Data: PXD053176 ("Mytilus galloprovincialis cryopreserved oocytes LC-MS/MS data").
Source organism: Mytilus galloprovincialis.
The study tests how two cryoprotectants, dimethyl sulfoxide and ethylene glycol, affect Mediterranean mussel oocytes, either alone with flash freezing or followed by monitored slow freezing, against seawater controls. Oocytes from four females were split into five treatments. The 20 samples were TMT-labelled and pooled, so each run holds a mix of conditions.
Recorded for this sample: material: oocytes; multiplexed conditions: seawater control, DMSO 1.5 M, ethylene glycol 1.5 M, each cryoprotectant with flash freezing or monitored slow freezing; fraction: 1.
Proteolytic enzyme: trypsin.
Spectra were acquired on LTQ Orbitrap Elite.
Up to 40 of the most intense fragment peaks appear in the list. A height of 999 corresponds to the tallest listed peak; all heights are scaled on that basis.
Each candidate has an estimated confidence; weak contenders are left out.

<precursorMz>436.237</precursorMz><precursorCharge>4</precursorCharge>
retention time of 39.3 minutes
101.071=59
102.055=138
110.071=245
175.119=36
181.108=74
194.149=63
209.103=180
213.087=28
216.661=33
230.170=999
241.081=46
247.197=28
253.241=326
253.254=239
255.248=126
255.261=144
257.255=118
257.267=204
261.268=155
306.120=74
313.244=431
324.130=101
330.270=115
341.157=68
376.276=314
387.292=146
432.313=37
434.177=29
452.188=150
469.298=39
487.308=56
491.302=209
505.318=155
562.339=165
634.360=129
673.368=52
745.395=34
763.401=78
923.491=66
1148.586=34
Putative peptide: HADQNK(+229.16)EQADK(+229.16) (almost certain, 99%)
Monoisotopic mass: 1740.9161 Da; Intensity explained: 50%; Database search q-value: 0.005; Neutral mass: 1740.919 Da; Order taken from the database: H1-A2, N5-K6, E7-Q8
Peak identities: 101.071: Q immonium | 102.055: E immonium | 110.071: H immonium | 181.108: a2 | 209.103: b2 | 230.170: intact tag | 306.120: b3-18 | 324.130: b3 | 376.276: y1 | 434.177: b4-18 | 452.188: b4 | 491.302: y2 | 562.339: y3 | 673.368: y4-17 | 923.491: b6